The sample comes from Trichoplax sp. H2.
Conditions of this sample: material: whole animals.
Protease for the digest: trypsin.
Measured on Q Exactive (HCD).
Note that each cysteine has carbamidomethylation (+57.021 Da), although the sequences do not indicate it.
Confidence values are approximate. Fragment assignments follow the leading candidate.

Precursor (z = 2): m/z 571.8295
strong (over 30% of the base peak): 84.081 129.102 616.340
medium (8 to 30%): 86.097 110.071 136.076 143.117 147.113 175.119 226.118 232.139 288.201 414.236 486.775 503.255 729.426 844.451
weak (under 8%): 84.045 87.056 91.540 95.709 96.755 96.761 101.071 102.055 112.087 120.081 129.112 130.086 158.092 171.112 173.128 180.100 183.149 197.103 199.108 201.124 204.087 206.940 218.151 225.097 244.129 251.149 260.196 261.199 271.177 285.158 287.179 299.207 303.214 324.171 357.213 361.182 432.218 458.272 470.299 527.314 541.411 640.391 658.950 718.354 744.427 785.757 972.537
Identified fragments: immonium E-H2O (84.045) | immonium K-NH3 (84.081) | immonium L/I (86.097) | immonium E (102.055) | immonium R-NH3 (112.087) | immonium R (129.112) | a2 (143.117) | y1-NH3 (158.092) | b2 (171.112) | y1 (175.119) | y2 (232.139) | internal-KD (244.129) | b3 (299.207) | internal-KDI (357.213) | y3 (361.182) | b4 (414.236) | y4 (432.218) | internal-KDII (470.299) | y9 2+ (486.775) | y5 (503.255) | b5 (527.314) | y6 (616.340) | b6 (640.391) | y7 (729.426) | y8 (844.451) | y9 (972.537)
Match: AVKDIIAAEGR, secure
PTMs: none; Chemical formula: C49H87N15O16; Calculated mass: 1141.6455 Da; Precursor mass error: -0.9 ppm; Share of listed intensity explained: 58%; Bonds covered: 9 of 10; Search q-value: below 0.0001; Stretches of unproven order: A1-V2